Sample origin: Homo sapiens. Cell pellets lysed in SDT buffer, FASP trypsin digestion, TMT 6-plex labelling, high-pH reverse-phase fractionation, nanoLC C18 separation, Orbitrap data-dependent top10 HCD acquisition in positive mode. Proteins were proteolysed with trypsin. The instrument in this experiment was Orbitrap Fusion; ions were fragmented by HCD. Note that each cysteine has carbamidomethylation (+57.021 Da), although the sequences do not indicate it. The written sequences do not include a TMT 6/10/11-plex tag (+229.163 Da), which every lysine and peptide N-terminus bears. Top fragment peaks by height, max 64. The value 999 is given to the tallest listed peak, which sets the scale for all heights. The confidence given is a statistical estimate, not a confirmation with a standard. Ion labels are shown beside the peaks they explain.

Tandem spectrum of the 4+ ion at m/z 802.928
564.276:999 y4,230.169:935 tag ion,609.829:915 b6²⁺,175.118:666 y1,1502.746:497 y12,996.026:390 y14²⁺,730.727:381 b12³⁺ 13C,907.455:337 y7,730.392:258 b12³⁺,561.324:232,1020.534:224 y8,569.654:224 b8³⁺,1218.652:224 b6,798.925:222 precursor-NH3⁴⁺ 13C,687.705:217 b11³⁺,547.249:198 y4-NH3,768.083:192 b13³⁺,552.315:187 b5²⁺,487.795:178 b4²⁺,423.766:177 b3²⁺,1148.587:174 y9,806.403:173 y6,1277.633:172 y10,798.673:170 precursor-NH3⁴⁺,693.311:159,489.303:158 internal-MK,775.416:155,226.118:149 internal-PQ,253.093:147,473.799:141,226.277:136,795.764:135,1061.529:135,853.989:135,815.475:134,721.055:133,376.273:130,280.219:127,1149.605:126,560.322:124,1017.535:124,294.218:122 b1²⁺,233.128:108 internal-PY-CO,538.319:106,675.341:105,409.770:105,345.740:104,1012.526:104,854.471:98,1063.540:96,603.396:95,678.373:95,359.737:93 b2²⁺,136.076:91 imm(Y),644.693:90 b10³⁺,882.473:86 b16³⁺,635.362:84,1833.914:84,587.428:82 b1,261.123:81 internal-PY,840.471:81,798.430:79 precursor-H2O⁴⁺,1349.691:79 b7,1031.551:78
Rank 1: KMQQEN(+0.98)MKPQEQLTLEPYER
Confidence in the match: very strong, 99%
Theoretical neutral mass: 3207.6877 Da; Bond coverage: 15 of 19; Source protein: rRNA 2'-O-methyltransferase fibrillarin (FBL, P22087); Location: 285-304; Organism: Homo sapiens; Measured neutral mass: 3207.683 Da; Order not shown by the fragments: P9-Q10, L15-E16, P17-E19